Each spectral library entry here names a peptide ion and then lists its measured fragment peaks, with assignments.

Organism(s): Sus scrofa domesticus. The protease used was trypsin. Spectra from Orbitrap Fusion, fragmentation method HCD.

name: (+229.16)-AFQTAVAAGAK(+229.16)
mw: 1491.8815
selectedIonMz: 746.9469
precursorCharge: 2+
ms2:
  110.071: 15
  120.081: 10  # immonium F
  136.076: 9
  149.540: 3
  149.548: 5
  149.559: 11
  149.569: 5
  149.579: 3
  156.123: 3
  157.133: 3
  158.092: 5
  167.093: 3
  171.076: 3
  173.149: 5
  173.492: 3
  175.119: 32
  175.156: 3
  176.159: 4
  186.153: 4
  188.159: 8
  229.166: 3
  230.157: 3
  230.170: 100  # tag ion
  248.181: 59
  273.212: 16  # a1
  276.134: 4  # int FQ
  288.203: 3
  301.207: 38  # b1
  345.198: 3
  365.239: 4
  375.199: 3
  376.275: 35  # y1
  400.276: 3
  420.251: 3
  420.281: 7  # a2
  447.312: 9  # y2
  448.275: 21  # b2
  504.334: 26  # y3
  528.299: 3
  533.285: 3
  548.341: 8  # a3
  575.371: 21  # y4
  576.333: 23  # b3
  594.345: 3
  604.387: 5
  633.355: 7
  635.331: 4
  646.408: 38  # y5
  649.326: 3
  649.386: 4  # a4
  651.367: 5
  668.336: 3
  669.332: 5
  669.392: 3
  677.381: 18  # b4
  689.736: 4
  690.072: 6
  699.063: 3
  699.850: 4
  701.870: 3
  704.392: 4
  713.851: 13
  720.422: 5
  724.370: 3
  724.871: 4
  730.408: 3  # b5-H2O
  737.375: 3
  737.942: 4  # p-H2O²⁺
  738.439: 6  # p-NH3²⁺
  787.409: 3
  814.435: 4
  815.403: 3
  816.403: 8
  816.511: 15  # y7
  819.485: 5
  828.421: 3
  847.485: 29  # b6
  856.418: 3
  914.473: 4
  915.468: 6
  917.559: 15  # y8
  918.526: 21  # b7
  920.926: 3
  954.481: 3
  989.555: 12  # b8
  1015.516: 3
  1041.998: 5
  1043.508: 5
  1045.619: 6  # y9
  1046.591: 6  # b9
  1117.614: 6  # b10
  1135.629: 3
  1192.684: 10  # y10
  1263.720: 4
  1333.627: 5
  1334.757: 5
  1335.623: 5
  1335.757: 14
  1336.755: 14
  1337.631: 6
Match probability: 99%

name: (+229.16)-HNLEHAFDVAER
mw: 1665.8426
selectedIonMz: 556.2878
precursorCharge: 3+
ms2:
  101.071: 3
  102.055: 8  # immonium E
  110.067: 3
  110.071: 84  # immonium H
  112.087: 3  # immonium R-NH3
  116.071: 3
  120.081: 17  # immonium F
  136.076: 10
  141.102: 4
  155.082: 3
  156.123: 3
  157.133: 3
  158.092: 8  # y1-NH3
  158.136: 4
  159.133: 2
  167.093: 4
  169.097: 3
  173.149: 6
  173.489: 25
  173.498: 19
  175.119: 29  # y1
  176.159: 4
  181.108: 4  # int HA-CO
  186.152: 4
  188.159: 3
  201.086: 4  # int AE
  207.087: 3
  209.103: 6  # int HA
  221.103: 6
  230.170: 56  # tag ion
  239.114: 3  # int EH-CO
  241.139: 17  # b2²⁺
  247.177: 3
  248.181: 100
  248.196: 3
  249.098: 4  # int EH-H2O
  263.103: 4  # int FD
  267.109: 4  # int EH
  283.684: 10
  287.135: 4  # y2-NH3
  289.207: 3
  297.682: 7  # b3²⁺
  301.206: 3
  312.178: 3
  331.217: 2
  334.140: 7  # int AFD
  339.234: 3  # a1
  358.172: 4  # y3-NH3
  362.203: 8  # b4²⁺
  364.226: 4
  365.238: 5
  367.229: 15  # b1
  376.276: 26
  388.238: 3
  395.782: 3
  416.616: 5
  416.736: 4
  425.947: 4
  430.732: 16  # b5²⁺
  433.297: 5
  452.255: 6
  459.966: 2
  466.251: 12  # b6²⁺
  468.960: 6
  472.730: 4  # y8²⁺
  474.267: 25  # y4
  475.016: 3
  481.272: 26  # b2
  486.292: 5
  487.307: 4
  492.640: 4
  505.318: 7
  515.788: 8
  535.342: 3
  535.653: 6
  539.338: 4
  548.681: 6
  549.327: 3
  553.321: 3
  566.363: 5  # a3
  581.333: 3
  584.317: 4
  589.293: 10  # y5
  590.660: 5
  594.355: 14  # b3
  597.298: 4  # b8²⁺
  600.698: 3
  601.028: 7
  625.338: 2
  632.351: 3
  643.714: 4
  691.381: 3
  695.404: 9  # a4
  710.401: 3
  723.399: 44  # b4
  736.362: 21  # y6
  745.383: 3
  757.445: 3
  807.399: 26  # y7
  944.460: 8  # y8
Match probability: 99%

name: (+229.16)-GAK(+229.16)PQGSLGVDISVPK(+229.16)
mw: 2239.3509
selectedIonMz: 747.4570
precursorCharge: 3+
ms2:
  102.880: 2
  107.609: 2
  110.071: 7
  115.911: 2
  120.081: 6
  122.253: 2
  125.709: 2
  136.075: 12
  136.810: 2
  142.357: 3
  155.427: 3
  158.543: 3
  159.076: 4
  173.149: 5
  173.495: 71
  175.118: 14
  186.153: 4
  219.734: 3
  226.118: 4  # int PQ
  230.158: 5
  230.169: 58  # tag ion
  243.249: 3
  246.155: 7
  248.180: 20
  287.190: 4  # b1
  317.203: 6
  331.218: 4
  358.226: 5  # b2
  358.247: 9  # b3²⁺
  359.211: 5
  365.238: 5
  366.326: 4
  376.275: 23  # y1
  377.759: 3  # y5-H2O²⁺
  447.312: 5
  450.213: 6
  470.803: 7  # b5²⁺
  473.328: 100  # y2
  489.360: 4
  494.078: 4
  499.816: 6
  503.890: 5
  524.809: 4
  528.832: 12
  542.828: 19  # b7²⁺
  553.631: 4
  557.618: 3
  558.362: 4
  560.364: 4
  567.983: 10
  572.398: 5  # y3
  580.127: 4
  585.371: 12
  587.864: 4
  599.369: 8  # b8²⁺
  599.871: 9  # b8²⁺+i
  605.863: 6
  619.364: 4  # b9-NH3²⁺
  627.880: 29  # b9²⁺
  629.163: 6
  629.368: 7
  636.374: 6
  640.488: 4
  643.334: 15
  659.429: 15  # y4
  662.292: 10
  677.417: 7  # b10²⁺
  715.409: 22
  715.484: 9  # b3
  726.925: 4
  728.635: 5
  728.707: 5
  732.639: 14
  732.889: 8
  734.927: 58  # b11²⁺
  744.425: 6
  772.510: 12  # y5
  784.182: 5
  787.441: 5
  791.470: 7  # b12²⁺
  791.972: 8  # b12²⁺+i
  825.980: 12  # b13-H2O²⁺
  834.986: 17  # b13²⁺
  887.536: 8  # y6
  888.456: 5
  924.484: 5
  940.587: 6  # b5
  1042.114: 6
  1043.125: 7
  1482.420: 5
Match probability: 99%

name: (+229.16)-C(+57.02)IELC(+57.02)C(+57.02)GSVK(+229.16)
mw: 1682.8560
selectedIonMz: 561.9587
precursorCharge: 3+
ms2:
  102.055: 7  # immonium E
  110.071: 19
  116.016: 7
  120.081: 24
  133.043: 41  # immonium C(cam)
  136.076: 8
  158.092: 5
  159.113: 3
  173.492: 20
  175.119: 26
  176.160: 3
  178.064: 8
  188.159: 4
  197.128: 3
  207.113: 5
  208.152: 5
  230.170: 46  # tag ion
  238.149: 9
  248.181: 21
  274.121: 3
  281.687: 8
  287.081: 7  # int C(+57.02)GS-H2O
  288.203: 6
  295.683: 3
  305.091: 4  # int C(+57.02)GS
  316.668: 3
  318.123: 8
  331.221: 11
  335.149: 4
  359.204: 7
  362.206: 6  # a1
  365.238: 5
  373.730: 3
  375.273: 3
  376.276: 80  # y1
  390.201: 26  # b1
  403.248: 7
  408.241: 3
  415.761: 12
  417.244: 5
  426.266: 6
  448.233: 9
  454.243: 4
  458.779: 6
  472.302: 4
  475.290: 9  # a2
  475.344: 32  # y2
  476.782: 7
  477.323: 5
  490.780: 5
  499.343: 4
  500.334: 3
  503.285: 30  # b2
  505.228: 8
  527.308: 4
  532.289: 4
  541.303: 4
  545.337: 5
  555.301: 13
  556.621: 3
  563.663: 19
  573.332: 14
  577.276: 15
  595.822: 8
  601.386: 5  # y4-H2O
  602.280: 5
  604.332: 13  # a3
  605.825: 4
  608.315: 3
  614.388: 6
  619.397: 36  # y4
  619.822: 11
  632.327: 100  # b3
  644.355: 4
  669.413: 3
  672.402: 4
  688.307: 4
  706.318: 17
  717.414: 9  # a4
  727.398: 6  # b4-H2O
  729.422: 7
  745.410: 41  # b4
  762.429: 5
  764.875: 4
  766.379: 4
  779.426: 19  # y5
  798.401: 4
  805.486: 3
  814.433: 11
  816.454: 5
  826.385: 7
  833.472: 4
  835.390: 4
  853.387: 7
  877.445: 7  # a5
  905.440: 7  # b5
  907.471: 4
  940.428: 3
  997.440: 7
  1190.632: 5
Match probability: 99%

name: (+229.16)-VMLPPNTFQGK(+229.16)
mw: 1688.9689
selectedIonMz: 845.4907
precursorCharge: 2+
ms2:
  120.081: 6  # immonium F
  136.076: 5
  158.092: 4
  173.149: 5
  173.492: 42
  175.118: 23
  175.156: 3
  176.160: 5
  185.092: 3
  186.153: 6
  188.159: 7
  201.086: 3
  212.102: 3  # int PN
  213.086: 3
  216.097: 3  # int NT
  230.157: 3
  230.170: 100  # tag ion
  232.140: 5
  241.081: 11
  248.180: 16
  301.243: 27  # a1
  304.161: 3
  309.155: 5  # int PPN
  313.243: 3
  329.238: 46  # b1
  329.259: 4
  343.253: 3
  349.243: 5
  361.182: 4
  376.275: 19  # y1
  377.238: 7
  379.208: 5
  386.215: 3
  388.134: 3
  410.201: 4  # int PPNT
  432.284: 10  # a2
  433.295: 20  # y2
  452.223: 3
  458.281: 10
  460.241: 4
  460.278: 88  # b2
  460.737: 3
  462.278: 5
  463.307: 3
  473.328: 6
  505.297: 9
  510.271: 3
  510.788: 3  # y7²⁺
  544.328: 4  # y3-NH3
  545.368: 16  # a3
  557.271: 5  # int PPNTF
  559.313: 15  # y8²⁺
  560.360: 12
  561.357: 18  # y3
  573.362: 52  # b3
  575.359: 3
  580.376: 7
  590.387: 3
  593.351: 3
  602.299: 3
  618.379: 4
  621.344: 18
  628.340: 19
  685.330: 5  # int PPNTFQ
  692.379: 14
  708.422: 10  # y4
  731.463: 4
  760.360: 3
  766.383: 6
  770.421: 3
  791.401: 8
  805.439: 4
  806.424: 15
  809.469: 8  # y5
  813.444: 27
  832.510: 3
  860.507: 6
  888.459: 7
  893.475: 4
  917.529: 6
  920.466: 25
  922.452: 9
  923.510: 8  # y6
  960.493: 4
  961.496: 4
  991.533: 5
  1008.508: 5
  1019.535: 7
  1020.557: 22  # y7
  1023.484: 4
  1100.596: 6  # y8-NH3
  1117.617: 62  # y8
  1121.601: 3
  1130.591: 3
  1188.554: 3
  1231.703: 3
  1325.607: 5
  1469.750: 3
  1532.840: 5
  1535.836: 3
Match probability: 99%